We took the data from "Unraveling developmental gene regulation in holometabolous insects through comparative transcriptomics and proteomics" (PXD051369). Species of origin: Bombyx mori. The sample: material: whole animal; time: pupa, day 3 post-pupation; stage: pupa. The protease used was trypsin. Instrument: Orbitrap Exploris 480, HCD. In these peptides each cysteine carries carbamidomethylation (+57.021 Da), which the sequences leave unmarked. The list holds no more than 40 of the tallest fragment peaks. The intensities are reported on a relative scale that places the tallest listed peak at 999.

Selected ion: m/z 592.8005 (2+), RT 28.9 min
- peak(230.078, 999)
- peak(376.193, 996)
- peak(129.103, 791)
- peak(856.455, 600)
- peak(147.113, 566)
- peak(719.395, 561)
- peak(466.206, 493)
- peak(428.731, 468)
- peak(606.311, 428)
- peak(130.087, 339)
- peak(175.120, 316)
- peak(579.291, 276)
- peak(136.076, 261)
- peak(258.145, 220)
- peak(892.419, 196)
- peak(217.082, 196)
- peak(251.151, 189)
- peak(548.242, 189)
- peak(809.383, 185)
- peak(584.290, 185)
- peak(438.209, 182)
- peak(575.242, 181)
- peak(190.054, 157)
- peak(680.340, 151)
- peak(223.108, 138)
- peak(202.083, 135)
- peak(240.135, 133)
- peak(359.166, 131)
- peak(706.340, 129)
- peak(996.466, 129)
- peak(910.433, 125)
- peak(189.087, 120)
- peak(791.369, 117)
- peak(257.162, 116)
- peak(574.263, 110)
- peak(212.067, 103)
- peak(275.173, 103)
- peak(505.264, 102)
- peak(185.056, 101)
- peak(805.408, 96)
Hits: {"DNVHLTETQK": "confident"}
Formula: C49H81N15O19
Monoisotopic mass: 1183.5833 Da
Intensity explained: 69%
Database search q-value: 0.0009
Precursor neutral mass: 1183.586 Da
Stretches of unproven order: D1-N2
Fragment assignments:
- peak(230.078, 999) "b2"
- peak(376.193, 996) "?"
- peak(129.103, 791) "y1-H2O"
- peak(856.455, 600) "y7"
- peak(147.113, 566) "y1"
- peak(719.395, 561) "y6"
- peak(466.206, 493) "b4"
- peak(428.731, 468) "y7++"
- peak(606.311, 428) "y5"
- peak(130.087, 339) "y1-NH3"
- peak(175.120, 316) "?"
- peak(579.291, 276) "b5"
- peak(136.076, 261) "?"
- peak(258.145, 220) "y2-NH3"
- peak(892.419, 196) "b8-H2O"
- peak(217.082, 196) "?"
- peak(251.151, 189) "internal-HL"
- peak(548.242, 189) "?"
- peak(809.383, 185) "b7"
- peak(584.290, 185) "precursor-NH3++"
- peak(438.209, 182) "a4"
- peak(575.242, 181) "?"
- peak(190.054, 157) "?"
- peak(680.340, 151) "b6"
- peak(223.108, 138) "?"
- peak(202.083, 135) "a2"
- peak(240.135, 133) "?"
- peak(359.166, 131) "?"
- peak(706.340, 129) "?"
- peak(996.466, 129) "?"
- peak(910.433, 125) "b8"
- peak(189.087, 120) "?"
- peak(791.369, 117) "b7-H2O"
- peak(257.162, 116) "y2-H2O"
- peak(574.263, 110) "?"
- peak(212.067, 103) "b2-H2O"
- peak(275.173, 103) "y2"
- peak(505.264, 102) "y4"
- peak(185.056, 101) "?"
- peak(805.408, 96) "?"